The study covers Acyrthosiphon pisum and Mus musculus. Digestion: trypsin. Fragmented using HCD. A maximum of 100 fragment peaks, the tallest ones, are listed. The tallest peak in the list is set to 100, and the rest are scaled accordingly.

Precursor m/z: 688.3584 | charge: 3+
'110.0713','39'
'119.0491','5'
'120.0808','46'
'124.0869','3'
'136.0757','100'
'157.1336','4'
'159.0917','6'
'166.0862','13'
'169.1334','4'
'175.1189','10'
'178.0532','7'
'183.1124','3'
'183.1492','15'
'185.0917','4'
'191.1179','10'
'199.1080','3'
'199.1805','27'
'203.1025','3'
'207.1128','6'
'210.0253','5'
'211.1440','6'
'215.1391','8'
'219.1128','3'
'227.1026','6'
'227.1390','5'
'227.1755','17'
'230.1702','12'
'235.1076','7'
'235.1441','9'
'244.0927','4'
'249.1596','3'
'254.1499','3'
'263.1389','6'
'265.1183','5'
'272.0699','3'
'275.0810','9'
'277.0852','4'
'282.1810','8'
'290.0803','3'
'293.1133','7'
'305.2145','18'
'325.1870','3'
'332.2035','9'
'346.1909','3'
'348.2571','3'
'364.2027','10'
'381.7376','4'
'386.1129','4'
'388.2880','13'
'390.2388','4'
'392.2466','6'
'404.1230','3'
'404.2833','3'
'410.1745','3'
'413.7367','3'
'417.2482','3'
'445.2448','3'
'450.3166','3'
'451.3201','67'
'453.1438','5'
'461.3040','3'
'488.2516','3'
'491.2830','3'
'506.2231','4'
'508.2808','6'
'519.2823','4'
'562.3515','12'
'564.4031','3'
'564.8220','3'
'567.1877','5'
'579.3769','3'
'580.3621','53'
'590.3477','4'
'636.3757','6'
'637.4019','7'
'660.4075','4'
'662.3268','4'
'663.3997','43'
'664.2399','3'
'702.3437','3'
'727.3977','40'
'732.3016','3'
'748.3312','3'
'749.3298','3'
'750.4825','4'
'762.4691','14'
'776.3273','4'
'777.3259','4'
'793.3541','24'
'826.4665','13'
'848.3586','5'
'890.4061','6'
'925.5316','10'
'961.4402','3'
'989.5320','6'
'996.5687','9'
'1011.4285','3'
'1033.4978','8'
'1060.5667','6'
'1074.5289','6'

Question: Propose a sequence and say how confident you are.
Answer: LLYEC(+57.02)NPIAYVM(+15.99)EK(+304.21)
P(correct): 99%

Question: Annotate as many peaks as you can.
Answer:
imm(Y)	136.08
y1	451.32
y2	580.36
y3-CH4SO	663.40
y3	727.40
a2	199.18
b6	793.35
tag ion	305.21
b2	227.18
int(PI-CO)	183.15
y4-CH4SO	762.47
y4	826.47
y2-H2O	562.35
y3++	364.20
y5-CH4SO	925.53
int(C(+57.02)N)	275.08
y3-CH4SO++	332.20
y6-CH4SO	996.57
int(YV-CO)	235.14
int(PIA)	282.18
int(YE)	293.11
int(AY)	235.11
b7	890.41
y6	1060.57
y5	989.53
int(PI)	211.14
b9	1074.53
int(AY-CO)	207.11
int(YV)	263.14
int(YEC(+57.02))	453.14
int(YEC(+57.02)N)	567.19
int(YE-CO)	265.12
b6-NH3	776.33
b4	519.28
b3	390.24
int(EC(+57.02)N-H2O)	386.11
int(M(+15.99)E)	277.09
y4-CH4SO++	381.74
int(PIAY)	445.24
int(EC(+57.02)N)	404.12
int(NPI)	325.19
y4++	413.74
int(EC(+57.02))	290.08
int(YVM(+15.99))	410.17
int(EC(+57.02)-H2O)	272.07
a4	491.28

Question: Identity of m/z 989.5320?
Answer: m/z 989.5320 is due to y5, that is, the last 5 residues (YVMEK), charge 1+.

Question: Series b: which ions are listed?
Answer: b2, b3, b4, b6, b7 and b9.

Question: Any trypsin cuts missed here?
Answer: No missed sites.

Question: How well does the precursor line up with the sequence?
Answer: Theoretical m/z = 688.3553, thus error = +4.5 ppm.